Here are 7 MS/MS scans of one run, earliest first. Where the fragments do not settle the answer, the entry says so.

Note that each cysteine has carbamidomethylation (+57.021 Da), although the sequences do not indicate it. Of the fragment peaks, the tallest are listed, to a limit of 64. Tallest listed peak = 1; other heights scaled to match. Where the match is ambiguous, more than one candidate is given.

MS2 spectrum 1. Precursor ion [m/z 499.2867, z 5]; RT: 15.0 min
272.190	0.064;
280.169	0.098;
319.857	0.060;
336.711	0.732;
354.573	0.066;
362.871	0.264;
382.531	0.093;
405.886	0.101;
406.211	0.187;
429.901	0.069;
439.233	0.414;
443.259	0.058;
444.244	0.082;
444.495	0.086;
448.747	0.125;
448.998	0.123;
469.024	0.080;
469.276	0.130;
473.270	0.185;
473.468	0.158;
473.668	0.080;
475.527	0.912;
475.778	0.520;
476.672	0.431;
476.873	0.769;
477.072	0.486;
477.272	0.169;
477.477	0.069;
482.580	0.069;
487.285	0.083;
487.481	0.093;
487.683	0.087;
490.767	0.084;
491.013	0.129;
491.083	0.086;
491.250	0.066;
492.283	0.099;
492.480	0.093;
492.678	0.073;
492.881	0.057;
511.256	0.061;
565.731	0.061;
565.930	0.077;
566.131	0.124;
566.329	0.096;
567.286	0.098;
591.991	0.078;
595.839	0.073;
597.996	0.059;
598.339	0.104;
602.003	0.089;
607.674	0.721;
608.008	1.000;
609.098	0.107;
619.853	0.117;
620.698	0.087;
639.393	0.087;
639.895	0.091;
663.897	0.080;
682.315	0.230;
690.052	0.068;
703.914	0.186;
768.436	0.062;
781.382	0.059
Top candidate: RRLPPKKGKSEEEREERRVL, 40%; none of these, 60%
Ion assignments:
272.190	0.064 "y4++";
280.169	0.098 "?";
319.857	0.060 "y7+++";
336.711	0.732 "y5++";
354.573	0.066 "b9+++";
362.871	0.264 "y8+++";
382.531	0.093 "?";
405.886	0.101 "y9+++";
406.211	0.187 "?";
429.901	0.069 "?";
439.233	0.414 "?";
443.259	0.058 "?";
444.244	0.082 "?";
444.495	0.086 "?";
448.747	0.125 "?";
448.998	0.123 "?";
469.024	0.080 "?";
469.276	0.130 "?";
473.270	0.185 "?";
473.468	0.158 "?";
473.668	0.080 "?";
475.527	0.912 "?";
475.778	0.520 "?";
476.672	0.431 "?";
476.873	0.769 "?";
477.072	0.486 "?";
477.272	0.169 "?";
477.477	0.069 "?";
482.580	0.069 "?";
487.285	0.083 "?";
487.481	0.093 "?";
487.683	0.087 "?";
490.767	0.084 "?";
491.013	0.129 "?";
491.083	0.086 "?";
491.250	0.066 "?";
492.283	0.099 "?";
492.480	0.093 "?";
492.678	0.073 "?";
492.881	0.057 "?";
511.256	0.061 "?";
565.731	0.061 "?";
565.930	0.077 "?";
566.131	0.124 "?";
566.329	0.096 "?";
567.286	0.098 "?";
591.991	0.078 "?";
595.839	0.073 "?";
597.996	0.059 "?";
598.339	0.104 "?";
602.003	0.089 "?";
607.674	0.721 "b15+++";
608.008	1.000 "b15+++ 13C";
609.098	0.107 "?";
619.853	0.117 "?";
620.698	0.087 "?";
639.393	0.087 "b11++";
639.895	0.091 "b11++ 13C";
663.897	0.080 "?";
682.315	0.230 "?";
690.052	0.068 "?";
703.914	0.186 "b12++";
768.436	0.062 "b13++";
781.382	0.059 "?"

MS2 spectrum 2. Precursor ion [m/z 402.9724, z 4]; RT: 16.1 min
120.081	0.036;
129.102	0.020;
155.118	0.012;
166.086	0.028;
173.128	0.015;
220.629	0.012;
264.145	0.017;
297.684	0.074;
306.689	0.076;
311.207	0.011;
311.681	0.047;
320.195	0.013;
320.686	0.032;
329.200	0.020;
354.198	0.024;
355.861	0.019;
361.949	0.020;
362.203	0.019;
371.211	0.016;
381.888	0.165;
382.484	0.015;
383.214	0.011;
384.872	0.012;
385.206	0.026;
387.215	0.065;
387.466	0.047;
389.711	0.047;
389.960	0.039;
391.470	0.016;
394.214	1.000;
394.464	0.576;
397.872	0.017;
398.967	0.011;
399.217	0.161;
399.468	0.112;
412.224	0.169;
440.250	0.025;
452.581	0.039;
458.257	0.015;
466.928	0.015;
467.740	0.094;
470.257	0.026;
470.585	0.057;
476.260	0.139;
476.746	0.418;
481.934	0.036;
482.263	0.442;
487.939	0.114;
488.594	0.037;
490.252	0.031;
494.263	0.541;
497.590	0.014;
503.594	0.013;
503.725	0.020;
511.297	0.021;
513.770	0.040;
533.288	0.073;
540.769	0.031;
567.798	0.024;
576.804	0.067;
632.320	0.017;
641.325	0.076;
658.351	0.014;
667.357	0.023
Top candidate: KAKESLESQSRKAF, 98%
Matched intensity: 34%; Bond coverage: 9 of 13; Protein match: Uncharacterized protein (CHLRE_01g038850v5, A0A2K3E781); Position in protein: 501-514
Ion assignments:
120.081	0.036 "F immonium";
129.102	0.020 "?";
155.118	0.012 "?";
166.086	0.028 "y1";
173.128	0.015 "?";
220.629	0.012 "b4-NH3++";
264.145	0.017 "b5-NH3++";
297.684	0.074 "?";
306.689	0.076 "?";
311.207	0.011 "b3-NH3";
311.681	0.047 "?";
320.195	0.013 "b6-H2O++";
320.686	0.032 "b6-NH3++";
329.200	0.020 "b6++";
354.198	0.024 "?";
355.861	0.019 "y9+++";
361.949	0.020 "?";
362.203	0.019 "?";
371.211	0.016 "?";
381.888	0.165 "?";
382.484	0.015 "?";
383.214	0.011 "?";
384.872	0.012 "y10+++";
385.206	0.026 "b7-NH3++";
387.215	0.065 "?";
387.466	0.047 "?";
389.711	0.047 "?";
389.960	0.039 "?";
391.470	0.016 "?";
394.214	1.000 "?";
394.464	0.576 "?";
397.872	0.017 "?";
398.967	0.011 "?";
399.217	0.161 "?";
399.468	0.112 "?";
412.224	0.169 "y7++";
440.250	0.025 "b4-NH3";
452.581	0.039 "?";
458.257	0.015 "b12+++";
466.928	0.015 "?";
467.740	0.094 "y8-H2O++";
470.257	0.026 "?";
470.585	0.057 "y12+++";
476.260	0.139 "?";
476.746	0.418 "y8++";
481.934	0.036 "b13+++";
482.263	0.442 "?";
487.939	0.114 "?";
488.594	0.037 "?";
490.252	0.031 "?";
494.263	0.541 "y13+++";
497.590	0.014 "?";
503.594	0.013 "?";
503.725	0.020 "?";
511.297	0.021 "?";
513.770	0.040 "?";
533.288	0.073 "y9++";
540.769	0.031 "?";
567.798	0.024 "y10-H2O++";
576.804	0.067 "y10++";
632.320	0.017 "y11-H2O++";
641.325	0.076 "y11++";
658.351	0.014 "?";
667.357	0.023 "?"

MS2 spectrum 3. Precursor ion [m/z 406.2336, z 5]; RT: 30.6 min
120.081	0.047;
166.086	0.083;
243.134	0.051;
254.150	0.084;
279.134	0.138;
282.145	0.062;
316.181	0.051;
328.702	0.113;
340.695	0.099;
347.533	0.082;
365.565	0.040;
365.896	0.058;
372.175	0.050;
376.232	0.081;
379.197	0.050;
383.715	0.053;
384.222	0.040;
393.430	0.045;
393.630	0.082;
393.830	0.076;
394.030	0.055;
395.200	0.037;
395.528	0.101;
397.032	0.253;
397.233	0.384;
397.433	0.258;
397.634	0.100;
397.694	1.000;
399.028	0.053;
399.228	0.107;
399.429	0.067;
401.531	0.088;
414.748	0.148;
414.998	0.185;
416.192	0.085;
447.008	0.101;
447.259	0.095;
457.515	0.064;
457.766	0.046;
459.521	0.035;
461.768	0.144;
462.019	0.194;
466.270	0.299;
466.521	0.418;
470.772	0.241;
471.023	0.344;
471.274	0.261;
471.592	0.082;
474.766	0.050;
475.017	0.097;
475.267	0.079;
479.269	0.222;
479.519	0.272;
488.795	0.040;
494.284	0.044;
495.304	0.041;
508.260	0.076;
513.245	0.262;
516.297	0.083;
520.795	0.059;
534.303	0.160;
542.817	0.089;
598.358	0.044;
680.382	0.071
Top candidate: LEERRIKDLVKKHSEF, 90%
Matched intensity: 5%; Bond coverage: 4 of 15; Protein match: Histidine kinase/HSP90-like ATPase domain-containing protein (CHLRE_09g386750v5, A8J1U1); Position in protein: 189-204
Ion assignments:
120.081	0.047 "F immonium";
166.086	0.083 "y1";
243.134	0.051 "b2";
254.150	0.084 "?";
279.134	0.138 "?";
282.145	0.062 "?";
316.181	0.051 "?";
328.702	0.113 "?";
340.695	0.099 "?";
347.533	0.082 "b8+++";
365.565	0.040 "?";
365.896	0.058 "?";
372.175	0.050 "b3";
376.232	0.081 "?";
379.197	0.050 "?";
383.715	0.053 "?";
384.222	0.040 "?";
393.430	0.045 "?";
393.630	0.082 "?";
393.830	0.076 "?";
394.030	0.055 "?";
395.200	0.037 "?";
395.528	0.101 "?";
397.032	0.253 "?";
397.233	0.384 "?";
397.433	0.258 "?";
397.634	0.100 "?";
397.694	1.000 "?";
399.028	0.053 "?";
399.228	0.107 "?";
399.429	0.067 "?";
401.531	0.088 "?";
414.748	0.148 "?";
414.998	0.185 "?";
416.192	0.085 "?";
447.008	0.101 "?";
447.259	0.095 "?";
457.515	0.064 "?";
457.766	0.046 "?";
459.521	0.035 "?";
461.768	0.144 "?";
462.019	0.194 "?";
466.270	0.299 "?";
466.521	0.418 "?";
470.772	0.241 "?";
471.023	0.344 "?";
471.274	0.261 "?";
471.592	0.082 "?";
474.766	0.050 "?";
475.017	0.097 "?";
475.267	0.079 "?";
479.269	0.222 "?";
479.519	0.272 "?";
488.795	0.040 "?";
494.284	0.044 "y8++";
495.304	0.041 "?";
508.260	0.076 "?";
513.245	0.262 "?";
516.297	0.083 "?";
520.795	0.059 "b8++";
534.303	0.160 "?";
542.817	0.089 "?";
598.358	0.044 "?";
680.382	0.071 "?"

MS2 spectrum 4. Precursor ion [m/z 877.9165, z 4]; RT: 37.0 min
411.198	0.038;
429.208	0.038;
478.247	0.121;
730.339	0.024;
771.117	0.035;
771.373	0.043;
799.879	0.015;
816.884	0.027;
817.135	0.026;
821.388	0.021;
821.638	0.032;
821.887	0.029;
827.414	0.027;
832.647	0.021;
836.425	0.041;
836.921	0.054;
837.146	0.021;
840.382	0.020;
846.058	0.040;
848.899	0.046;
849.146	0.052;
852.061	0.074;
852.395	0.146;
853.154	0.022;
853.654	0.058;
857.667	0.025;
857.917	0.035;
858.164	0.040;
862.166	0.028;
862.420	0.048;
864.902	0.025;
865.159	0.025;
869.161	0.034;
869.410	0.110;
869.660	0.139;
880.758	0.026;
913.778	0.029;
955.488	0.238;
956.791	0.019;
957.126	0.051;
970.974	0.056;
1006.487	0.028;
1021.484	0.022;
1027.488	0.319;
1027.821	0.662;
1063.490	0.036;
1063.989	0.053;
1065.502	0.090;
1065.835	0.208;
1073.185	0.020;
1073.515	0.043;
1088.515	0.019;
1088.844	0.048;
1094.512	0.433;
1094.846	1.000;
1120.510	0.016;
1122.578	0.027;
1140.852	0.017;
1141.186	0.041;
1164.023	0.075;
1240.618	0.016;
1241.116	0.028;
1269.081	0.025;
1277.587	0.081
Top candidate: VQSNPDEVCPAGWKPGDKTM[Oxidation]KPDPKGSKEYF, 90%
Matched intensity: 73%; Bond coverage: 12 of 30; Protein match: Peroxiredoxin (thioredoxin peroxidase, Q9FE86); Position in protein: 202-232
Ion assignments:
411.198	0.038 "b4-H2O";
429.208	0.038 "b4";
478.247	0.121 "y8++";
730.339	0.024 "y6";
771.117	0.035 "?";
771.373	0.043 "?";
799.879	0.015 "?";
816.884	0.027 "?";
817.135	0.026 "?";
821.388	0.021 "?";
821.638	0.032 "?";
821.887	0.029 "?";
827.414	0.027 "y22+++";
832.647	0.021 "?";
836.425	0.041 "y14++";
836.921	0.054 "y14++ 13C";
837.146	0.021 "?";
840.382	0.020 "?";
846.058	0.040 "?";
848.899	0.046 "?";
849.146	0.052 "?";
852.061	0.074 "b23+++";
852.395	0.146 "b23+++ 13C";
853.154	0.022 "y30++++";
853.654	0.058 "?";
857.667	0.025 "?";
857.917	0.035 "?";
858.164	0.040 "?";
862.166	0.028 "?";
862.420	0.048 "?";
864.902	0.025 "?";
865.159	0.025 "?";
869.161	0.034 "?";
869.410	0.110 "?";
869.660	0.139 "?";
880.758	0.026 "y23+++";
913.778	0.029 "y24+++";
955.488	0.238 "y8";
956.791	0.019 "y25+++";
957.126	0.051 "y25+++ 13C";
970.974	0.056 "y17++";
1006.487	0.028 "?";
1021.484	0.022 "?";
1027.488	0.319 "y27+++";
1027.821	0.662 "y27+++ 13C";
1063.490	0.036 "?";
1063.989	0.053 "?";
1065.502	0.090 "y28+++";
1065.835	0.208 "y28+++ 13C";
1073.185	0.020 "?";
1073.515	0.043 "?";
1088.515	0.019 "?";
1088.844	0.048 "?";
1094.512	0.433 "y29+++";
1094.846	1.000 "y29+++ 13C";
1120.510	0.016 "?";
1122.578	0.027 "?";
1140.852	0.017 "?";
1141.186	0.041 "?";
1164.023	0.075 "?";
1240.618	0.016 "y22++";
1241.116	0.028 "y22++ 13C";
1269.081	0.025 "b23-NH3++";
1277.587	0.081 "b23++"

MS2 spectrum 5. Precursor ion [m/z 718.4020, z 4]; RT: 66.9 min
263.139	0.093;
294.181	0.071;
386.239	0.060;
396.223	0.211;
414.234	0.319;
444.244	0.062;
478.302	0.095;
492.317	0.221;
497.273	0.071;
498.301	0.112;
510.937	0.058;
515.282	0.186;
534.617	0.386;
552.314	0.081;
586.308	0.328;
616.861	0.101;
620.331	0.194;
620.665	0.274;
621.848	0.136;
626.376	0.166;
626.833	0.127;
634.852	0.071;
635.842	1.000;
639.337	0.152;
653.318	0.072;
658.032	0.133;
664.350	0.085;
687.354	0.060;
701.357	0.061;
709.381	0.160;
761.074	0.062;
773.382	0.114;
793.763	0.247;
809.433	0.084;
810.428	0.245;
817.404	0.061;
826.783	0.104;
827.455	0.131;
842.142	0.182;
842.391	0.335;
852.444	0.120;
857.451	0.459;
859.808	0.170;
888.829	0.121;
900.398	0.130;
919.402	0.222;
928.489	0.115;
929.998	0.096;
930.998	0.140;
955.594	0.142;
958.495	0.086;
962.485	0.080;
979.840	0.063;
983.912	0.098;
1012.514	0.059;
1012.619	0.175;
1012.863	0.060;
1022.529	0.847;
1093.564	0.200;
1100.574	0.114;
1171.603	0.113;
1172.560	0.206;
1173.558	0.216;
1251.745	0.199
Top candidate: RPKLDADAAPGAAAAATAPAAGPPVAVVVKF, 60%; none of these, 40%
Ion assignments:
263.139	0.093 "?";
294.181	0.071 "y2";
386.239	0.060 "?";
396.223	0.211 "?";
414.234	0.319 "?";
444.244	0.062 "?";
478.302	0.095 "y9++";
492.317	0.221 "y4";
497.273	0.071 "?";
498.301	0.112 "y10-NH3++";
510.937	0.058 "?";
515.282	0.186 "?";
534.617	0.386 "?";
552.314	0.081 "?";
586.308	0.328 "?";
616.861	0.101 "?";
620.331	0.194 "b21+++";
620.665	0.274 "b21+++ 13C";
621.848	0.136 "?";
626.376	0.166 "y13++";
626.833	0.127 "?";
634.852	0.071 "?";
635.842	1.000 "?";
639.337	0.152 "b22+++";
653.318	0.072 "?";
658.032	0.133 "?";
664.350	0.085 "?";
687.354	0.060 "?";
701.357	0.061 "?";
709.381	0.160 "?";
761.074	0.062 "?";
773.382	0.114 "?";
793.763	0.247 "b27+++";
809.433	0.084 "?";
810.428	0.245 "b18++";
817.404	0.061 "?";
826.783	0.104 "b28+++";
827.455	0.131 "?";
842.142	0.182 "?";
842.391	0.335 "?";
852.444	0.120 "?";
857.451	0.459 "?";
859.808	0.170 "b29+++";
888.829	0.121 "?";
900.398	0.130 "?";
919.402	0.222 "?";
928.489	0.115 "?";
929.998	0.096 "b21++";
930.998	0.140 "?";
955.594	0.142 "y9";
958.495	0.086 "b22++";
962.485	0.080 "?";
979.840	0.063 "?";
983.912	0.098 "?";
1012.514	0.059 "?";
1012.619	0.175 "y10";
1012.863	0.060 "?";
1022.529	0.847 "?";
1093.564	0.200 "?";
1100.574	0.114 "?";
1171.603	0.113 "?";
1172.560	0.206 "?";
1173.558	0.216 "?";
1251.745	0.199 "y13"

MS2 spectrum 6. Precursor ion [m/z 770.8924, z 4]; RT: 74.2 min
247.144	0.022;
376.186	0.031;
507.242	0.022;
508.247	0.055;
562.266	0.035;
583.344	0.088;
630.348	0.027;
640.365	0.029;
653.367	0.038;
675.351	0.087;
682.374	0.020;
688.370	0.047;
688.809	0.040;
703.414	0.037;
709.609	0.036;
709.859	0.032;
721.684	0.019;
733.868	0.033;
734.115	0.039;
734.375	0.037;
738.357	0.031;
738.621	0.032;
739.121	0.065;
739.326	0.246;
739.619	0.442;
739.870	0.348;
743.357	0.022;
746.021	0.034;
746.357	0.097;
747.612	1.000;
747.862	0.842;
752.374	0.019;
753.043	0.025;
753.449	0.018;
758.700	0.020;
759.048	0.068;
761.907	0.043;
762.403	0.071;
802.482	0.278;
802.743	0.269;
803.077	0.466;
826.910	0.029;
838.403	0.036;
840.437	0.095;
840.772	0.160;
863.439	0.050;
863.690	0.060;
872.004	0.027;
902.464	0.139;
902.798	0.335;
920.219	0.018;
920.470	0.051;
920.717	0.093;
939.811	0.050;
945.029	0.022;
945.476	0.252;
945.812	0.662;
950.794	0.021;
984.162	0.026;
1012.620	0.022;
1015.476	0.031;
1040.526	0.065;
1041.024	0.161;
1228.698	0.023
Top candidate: FVEWIPNNVKSSVCDIPPKGLKM[Oxidation]SATF, 70%; none of these, 30%
Ion assignments:
247.144	0.022 "b2";
376.186	0.031 "b3";
507.242	0.022 "?";
508.247	0.055 "?";
562.266	0.035 "b4";
583.344	0.088 "?";
630.348	0.027 "?";
640.365	0.029 "?";
653.367	0.038 "y12++";
675.351	0.087 "b5";
682.374	0.020 "?";
688.370	0.047 "?";
688.809	0.040 "?";
703.414	0.037 "?";
709.609	0.036 "?";
709.859	0.032 "?";
721.684	0.019 "?";
733.868	0.033 "?";
734.115	0.039 "?";
734.375	0.037 "?";
738.357	0.031 "?";
738.621	0.032 "?";
739.121	0.065 "?";
739.326	0.246 "?";
739.619	0.442 "?";
739.870	0.348 "?";
743.357	0.022 "?";
746.021	0.034 "?";
746.357	0.097 "?";
747.612	1.000 "?";
747.862	0.842 "?";
752.374	0.019 "?";
753.043	0.025 "?";
753.449	0.018 "?";
758.700	0.020 "?";
759.048	0.068 "?";
761.907	0.043 "?";
762.403	0.071 "?";
802.482	0.278 "?";
802.743	0.269 "y22+++";
803.077	0.466 "y22+++ 13C";
826.910	0.029 "?";
838.403	0.036 "?";
840.437	0.095 "y15++";
840.772	0.160 "?";
863.439	0.050 "?";
863.690	0.060 "?";
872.004	0.027 "?";
902.464	0.139 "y24+++";
902.798	0.335 "y24+++ 13C";
920.219	0.018 "?";
920.470	0.051 "?";
920.717	0.093 "?";
939.811	0.050 "?";
945.029	0.022 "?";
945.476	0.252 "y25+++";
945.812	0.662 "y25+++ 13C";
950.794	0.021 "?";
984.162	0.026 "?";
1012.620	0.022 "?";
1015.476	0.031 "?";
1040.526	0.065 "?";
1041.024	0.161 "?";
1228.698	0.023 "?"

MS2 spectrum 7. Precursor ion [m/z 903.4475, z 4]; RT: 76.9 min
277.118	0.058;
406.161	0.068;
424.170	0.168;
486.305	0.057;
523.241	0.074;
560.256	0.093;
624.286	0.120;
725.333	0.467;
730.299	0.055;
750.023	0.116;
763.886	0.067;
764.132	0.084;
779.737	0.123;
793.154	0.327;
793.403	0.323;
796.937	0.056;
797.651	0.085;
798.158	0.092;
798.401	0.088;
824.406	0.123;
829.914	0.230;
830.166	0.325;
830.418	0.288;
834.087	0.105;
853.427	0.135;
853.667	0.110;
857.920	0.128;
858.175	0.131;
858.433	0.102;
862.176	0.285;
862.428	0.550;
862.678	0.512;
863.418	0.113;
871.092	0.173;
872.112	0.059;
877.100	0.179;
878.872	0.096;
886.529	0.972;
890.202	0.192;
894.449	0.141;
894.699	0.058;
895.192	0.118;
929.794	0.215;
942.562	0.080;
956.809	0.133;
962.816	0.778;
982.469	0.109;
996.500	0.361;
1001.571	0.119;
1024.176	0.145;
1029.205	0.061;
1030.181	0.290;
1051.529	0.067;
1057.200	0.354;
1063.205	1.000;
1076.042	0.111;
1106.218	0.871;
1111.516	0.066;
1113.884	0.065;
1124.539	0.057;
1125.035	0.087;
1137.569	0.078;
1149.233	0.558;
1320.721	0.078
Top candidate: AEAPAAEQAAKAIKLEDVKEGSEYEGTVTTVEEF, 90%
Matched intensity: 46%; Bond coverage: 14 of 33
Ion assignments:
277.118	0.058 "y2-H2O";
406.161	0.068 "y3-H2O";
424.170	0.168 "y3";
486.305	0.057 "?";
523.241	0.074 "y4";
560.256	0.093 "?";
624.286	0.120 "y5";
725.333	0.467 "y6";
730.299	0.055 "?";
750.023	0.116 "?";
763.886	0.067 "?";
764.132	0.084 "?";
779.737	0.123 "b23+++";
793.154	0.327 "?";
793.403	0.323 "?";
796.937	0.056 "b16++";
797.651	0.085 "?";
798.158	0.092 "?";
798.401	0.088 "?";
824.406	0.123 "y7";
829.914	0.230 "?";
830.166	0.325 "?";
830.418	0.288 "?";
834.087	0.105 "b24+++";
853.427	0.135 "y32++++";
853.667	0.110 "?";
857.920	0.128 "?";
858.175	0.131 "?";
858.433	0.102 "y23+++";
862.176	0.285 "?";
862.428	0.550 "?";
862.678	0.512 "?";
863.418	0.113 "?";
871.092	0.173 "?";
872.112	0.059 "?";
877.100	0.179 "b25+++";
878.872	0.096 "?";
886.529	0.972 "?";
890.202	0.192 "?";
894.449	0.141 "?";
894.699	0.058 "?";
895.192	0.118 "?";
929.794	0.215 "b27+++";
942.562	0.080 "?";
956.809	0.133 "?";
962.816	0.778 "b28+++";
982.469	0.109 "y9";
996.500	0.361 "b29+++";
1001.571	0.119 "?";
1024.176	0.145 "?";
1029.205	0.061 "?";
1030.181	0.290 "b30+++";
1051.529	0.067 "?";
1057.200	0.354 "?";
1063.205	1.000 "b31+++";
1076.042	0.111 "?";
1106.218	0.871 "b32+++";
1111.516	0.066 "y10";
1113.884	0.065 "y31+++";
1124.539	0.057 "?";
1125.035	0.087 "?";
1137.569	0.078 "y32+++";
1149.233	0.558 "b33+++";
1320.721	0.078 "?"

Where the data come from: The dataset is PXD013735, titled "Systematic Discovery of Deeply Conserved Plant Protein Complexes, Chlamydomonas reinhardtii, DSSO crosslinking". Organism: Chlamydomonas reinhardtii. Native lysate fractionated on BioSep SEC-s-4000; fractions crosslinked with 0.5 mM DSSO for 1 h, ultrafiltered, reduced/alkylated, digested with trypsin or chymotrypsin, C18 desalted; Orbitrap Fusion Lumos, 135 min data-dependent MS2 (CID) and MS3 (HCD) crosslink method. Recorded for this sample: run type: fraction series; strain: UTEX 90; material: whole-cell native extract; treatment: DSSO crosslinking (0.5 mM, 1 hour); extract: size exclusion chromatography fraction of native extract; fraction: SEC fraction 19. Peptides were produced with chymotrypsin as the protease. Note that the data were acquired on Orbitrap Fusion Lumos with CID fragmentation.